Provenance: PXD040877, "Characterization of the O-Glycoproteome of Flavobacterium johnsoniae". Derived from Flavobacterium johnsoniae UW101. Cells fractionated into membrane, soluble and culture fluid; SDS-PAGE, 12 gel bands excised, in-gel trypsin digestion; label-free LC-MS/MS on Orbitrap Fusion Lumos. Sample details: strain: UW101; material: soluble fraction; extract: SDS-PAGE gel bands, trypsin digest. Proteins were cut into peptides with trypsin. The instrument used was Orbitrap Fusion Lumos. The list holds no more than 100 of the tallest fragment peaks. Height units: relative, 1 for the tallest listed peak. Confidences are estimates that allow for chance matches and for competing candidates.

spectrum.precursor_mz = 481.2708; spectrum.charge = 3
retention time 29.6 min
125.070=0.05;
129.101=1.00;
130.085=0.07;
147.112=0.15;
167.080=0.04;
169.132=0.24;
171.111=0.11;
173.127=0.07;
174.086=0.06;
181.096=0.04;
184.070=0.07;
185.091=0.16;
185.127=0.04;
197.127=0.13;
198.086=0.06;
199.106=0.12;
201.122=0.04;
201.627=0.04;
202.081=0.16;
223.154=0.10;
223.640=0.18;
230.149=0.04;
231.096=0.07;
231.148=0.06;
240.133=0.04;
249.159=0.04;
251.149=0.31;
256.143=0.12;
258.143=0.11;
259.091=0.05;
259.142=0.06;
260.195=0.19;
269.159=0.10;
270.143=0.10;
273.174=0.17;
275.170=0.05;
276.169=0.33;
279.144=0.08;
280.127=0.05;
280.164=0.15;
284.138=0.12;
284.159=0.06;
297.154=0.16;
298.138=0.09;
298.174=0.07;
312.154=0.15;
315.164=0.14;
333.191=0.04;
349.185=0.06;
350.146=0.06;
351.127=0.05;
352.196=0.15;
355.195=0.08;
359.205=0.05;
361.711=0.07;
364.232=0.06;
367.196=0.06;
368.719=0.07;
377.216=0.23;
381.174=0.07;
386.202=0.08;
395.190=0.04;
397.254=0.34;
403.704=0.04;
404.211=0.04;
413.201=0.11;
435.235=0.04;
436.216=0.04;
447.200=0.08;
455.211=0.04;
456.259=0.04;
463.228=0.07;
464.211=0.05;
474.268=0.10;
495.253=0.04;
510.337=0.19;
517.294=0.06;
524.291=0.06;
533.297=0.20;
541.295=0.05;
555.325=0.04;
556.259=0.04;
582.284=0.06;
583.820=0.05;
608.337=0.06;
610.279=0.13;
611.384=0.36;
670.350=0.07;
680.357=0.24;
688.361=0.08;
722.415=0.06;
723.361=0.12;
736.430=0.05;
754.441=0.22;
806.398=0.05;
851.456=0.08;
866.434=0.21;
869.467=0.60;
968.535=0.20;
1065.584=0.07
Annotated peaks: 147.11 y_1 +K, 260.20 y_2 +L, 397.25 y_3 +H, 510.34 y_4 +L, 611.38 y_5 +T, 754.44 y_6 +E[Methyl], 869.47 y_7 +D, 435.24 y_7^2+, 968.54 y_8 +V, 1065.58 y_9 +P, 533.30 y_9^2+, 583.82 y_10^2+ +T, 276.17 b_2 +FK, 377.22 b_3 +T, 474.27 b_4 +P, 688.36 b_6 +VD, 129.10 y_1-18, 130.09 y_1-17, 736.43 y_6-18, 368.72 y_6-18^2+, 851.46 y_7-18, 524.29 y_9-18^2+, 259.14 b_2-17, 359.21 b_3-18, 456.26 b_4-18, 555.33 b_5-18, 670.35 b_6-18, 280.16 internal TPV-18, 298.17 internal TPV, 312.15 internal PVD, 352.20 internal TLH, 364.23 internal LHL, 413.20 internal TPVD, 455.21 internal PVDE[Methyl], 495.25 internal E[Methyl]TLH, 556.26 internal PVDE[Methyl]T
Matches: {"FKTPVDE[Methyl]TLHLK": 0.90}
Mods: methylation on E7
Matched intensity: 51%
Bonds covered: 10 of 11
Protein match: Glutamate--tRNA ligase (gltX, A5FL73)
Protein positions: 164-175
Protein's organism: Flavobacterium johnsoniae
Neutral mass: 1440.791 Da